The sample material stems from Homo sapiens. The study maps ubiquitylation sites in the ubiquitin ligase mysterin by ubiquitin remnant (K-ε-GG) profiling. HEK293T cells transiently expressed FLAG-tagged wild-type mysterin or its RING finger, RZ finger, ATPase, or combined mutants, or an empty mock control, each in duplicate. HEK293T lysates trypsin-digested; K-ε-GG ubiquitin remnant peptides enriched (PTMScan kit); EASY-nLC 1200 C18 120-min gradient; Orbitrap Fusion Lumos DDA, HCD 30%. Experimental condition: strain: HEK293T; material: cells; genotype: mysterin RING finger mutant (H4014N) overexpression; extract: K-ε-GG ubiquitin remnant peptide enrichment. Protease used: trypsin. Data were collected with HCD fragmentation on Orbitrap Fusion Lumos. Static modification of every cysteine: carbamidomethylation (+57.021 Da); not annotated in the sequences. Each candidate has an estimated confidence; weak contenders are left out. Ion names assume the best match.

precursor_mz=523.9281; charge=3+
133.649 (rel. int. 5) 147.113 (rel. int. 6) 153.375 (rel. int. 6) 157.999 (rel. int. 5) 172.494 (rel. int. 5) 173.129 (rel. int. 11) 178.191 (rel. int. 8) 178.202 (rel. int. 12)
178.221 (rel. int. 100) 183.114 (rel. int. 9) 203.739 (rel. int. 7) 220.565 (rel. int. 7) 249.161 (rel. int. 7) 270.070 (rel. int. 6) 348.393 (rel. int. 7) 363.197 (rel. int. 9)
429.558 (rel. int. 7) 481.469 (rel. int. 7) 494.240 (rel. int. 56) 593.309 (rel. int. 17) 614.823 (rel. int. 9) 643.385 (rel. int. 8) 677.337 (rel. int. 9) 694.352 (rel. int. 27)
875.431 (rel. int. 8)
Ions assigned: 363.197 = y3+, 494.240 = y4+, 593.309 = y5+, 694.352 = y6+, 677.337 = b5+, 875.431 = y8-H2O+
Best candidate: ASEK[+114.0429]FAQTVMTSR
Reliability: fairly confident
Next best: none found
Mods: a diglycine remnant of ubiquitin on K4
Formula: C65H108N20O23S
Calculated monoisotopic mass: 1568.7617 Da
Explained intensity: 35%
Backbone bonds with an ion: 5 of 12
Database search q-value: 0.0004
Protein: Interleukin-1 receptor-associated kinase 4 (IRAK4, Q9NWZ3)
Residues: 335-347
Protein's organism: Homo sapiens